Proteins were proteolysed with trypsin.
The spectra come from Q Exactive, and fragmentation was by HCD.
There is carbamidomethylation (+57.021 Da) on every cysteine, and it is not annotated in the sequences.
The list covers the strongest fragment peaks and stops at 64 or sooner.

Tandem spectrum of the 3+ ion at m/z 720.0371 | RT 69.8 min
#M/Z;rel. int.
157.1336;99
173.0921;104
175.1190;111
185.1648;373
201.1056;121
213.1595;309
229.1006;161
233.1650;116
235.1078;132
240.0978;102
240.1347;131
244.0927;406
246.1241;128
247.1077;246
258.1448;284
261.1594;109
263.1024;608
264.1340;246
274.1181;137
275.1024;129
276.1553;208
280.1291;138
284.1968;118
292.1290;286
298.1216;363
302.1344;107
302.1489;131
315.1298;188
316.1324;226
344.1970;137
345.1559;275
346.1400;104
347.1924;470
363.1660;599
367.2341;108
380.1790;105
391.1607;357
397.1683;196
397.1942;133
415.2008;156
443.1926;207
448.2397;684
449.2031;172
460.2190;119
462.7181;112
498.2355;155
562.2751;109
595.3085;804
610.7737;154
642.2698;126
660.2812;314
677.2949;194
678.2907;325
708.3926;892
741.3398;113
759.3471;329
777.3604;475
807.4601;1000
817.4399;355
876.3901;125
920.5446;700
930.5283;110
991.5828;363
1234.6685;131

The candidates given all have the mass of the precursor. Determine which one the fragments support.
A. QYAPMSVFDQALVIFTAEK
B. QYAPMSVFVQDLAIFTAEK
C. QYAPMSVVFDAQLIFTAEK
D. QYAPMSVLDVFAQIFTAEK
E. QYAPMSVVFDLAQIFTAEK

A

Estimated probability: 0.99
Annotation: {"TA internal": 173.0921, "LV-28 internal": 185.1648, "PM-28 internal": 201.1056, "LV internal": 213.1595, "PM internal": 229.1006, "IF-28 internal": 233.1650, "YA internal": 235.1078, "DQ internal": 244.0927, "y2-18": 258.1448, "IF internal": 261.1594, "FD internal": 263.1024, "a2": 264.1340, "b2-18": 274.1181, "b2-17": 275.1024, "y2": 276.1553, "ALV internal": 284.1968, "b2": 292.1290, "PMS-18 internal": 298.1216, "TAE internal": 302.1344, "DQA internal": 315.1298, "PMS internal": 316.1324, "b3-18": 345.1559, "b3-17": 346.1400, "y3": 347.1924, "b3": 363.1660, "FDQ internal": 391.1607, "PMSV internal": 415.2008, "b4-17": 443.1926, "y4": 448.2397, "SVFD internal": 449.2031, "b4": 460.2190, "y5": 595.3085, "b6-18": 660.2812, "PMSVFD internal": 677.2949, "b6": 678.2907, "y6": 708.3926, "b7-18": 759.3471, "b7": 777.3604, "y7": 807.4601, "y8": 920.5446, "y9": 991.5828, "y11": 1234.6685}